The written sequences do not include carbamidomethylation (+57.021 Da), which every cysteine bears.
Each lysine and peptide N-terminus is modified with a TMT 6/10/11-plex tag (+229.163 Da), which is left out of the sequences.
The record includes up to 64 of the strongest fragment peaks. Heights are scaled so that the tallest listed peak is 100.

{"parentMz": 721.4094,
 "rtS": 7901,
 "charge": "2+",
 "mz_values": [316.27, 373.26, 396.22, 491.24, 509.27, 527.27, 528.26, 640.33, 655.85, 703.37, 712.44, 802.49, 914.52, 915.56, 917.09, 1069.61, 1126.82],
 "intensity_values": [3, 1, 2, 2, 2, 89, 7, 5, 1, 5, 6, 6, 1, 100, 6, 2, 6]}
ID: IASSDVLPGGPSI
Conf.: 0.90
Molecular formula: C61[13C]4H109N14[15N]O21 | Calculated monoisotopic mass: 1440.8027 Da | Share of listed intensity explained: 96% | Backbone bonds with an ion: 5 of 12 | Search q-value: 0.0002 | Protein: Vesicle transport protein (PAPYR_432, A0ABQ8UVP5) | Protein positions: 132-144 | Taxon: Paratrimastix pyriformis | Order not fixed by the main ion series: I1-D5, P8-G9, P11-I13
Peak assignments: 316.27 (y3); 373.26 (y4); 396.22 (b2-18); 509.27 (y6-18); 527.27 (y6); 528.26 (y6+i); 640.33 (y7); 703.37 (b5); 712.44 (parent-18(2+)); 802.49 (b6); 915.56 (b7); 1069.61 (b9); 1126.82 (b10)

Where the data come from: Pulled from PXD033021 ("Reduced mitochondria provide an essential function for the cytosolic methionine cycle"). The biological source of the sample is Paratrimastix pyriformis. Sample details: material: cells; tmt channels: differential centrifugation subcellular fractions (LOPIT). Protease: trypsin. These are CID spectra acquired on Orbitrap Fusion. Fragment masses are of low resolution, good to about 0.5 m/z.